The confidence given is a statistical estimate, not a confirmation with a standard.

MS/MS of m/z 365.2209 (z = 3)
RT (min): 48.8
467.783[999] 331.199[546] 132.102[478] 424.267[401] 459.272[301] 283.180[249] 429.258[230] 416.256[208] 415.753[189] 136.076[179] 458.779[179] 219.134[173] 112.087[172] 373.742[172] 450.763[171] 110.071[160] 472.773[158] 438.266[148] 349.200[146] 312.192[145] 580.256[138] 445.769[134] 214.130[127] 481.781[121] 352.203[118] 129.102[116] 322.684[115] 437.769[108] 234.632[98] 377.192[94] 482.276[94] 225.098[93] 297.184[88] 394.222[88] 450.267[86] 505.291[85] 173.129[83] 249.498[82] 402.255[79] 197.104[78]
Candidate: RGYKRLTSL (very high, 99%)
Modified residues: none
Elemental formula: C48H84N16O13
Calculated monoisotopic mass: 1092.6404 Da
Intensity explained: 38%
Bond coverage: 6 of 8
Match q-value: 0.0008
Protein match: Zinc finger E-box-binding homeobox 2 (ZEB2, O60315)
Location: 218-226
Species: Homo sapiens
Neutral mass: 1092.641 Da
Order not shown by the fragments: R1-G2, L6-T7
Annotated peaks: 112.087 R-NH3 immonium | 132.102 y1 | 136.076 Y immonium | 197.104 b2-NH3 | 214.130 b2 | 219.134 y2 | 322.684 b5-NH3++ | 331.199 b5++ | 349.200 a3 | 377.192 b3 | 429.258 b7-H2O++ | 438.266 b7++ | 472.773 b8-H2O++ | 481.781 b8++ | 505.291 b4

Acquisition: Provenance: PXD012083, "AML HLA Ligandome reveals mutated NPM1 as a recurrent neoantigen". Species of origin: Homo sapiens. Experimental condition: material: peripheral blood mononuclear cells; clinical group: acute myeloid leukemia; extract: HLA-bound peptides (immunoprecipitation). There was no protease digestion in this experiment. Peptides were fragmented with HCD.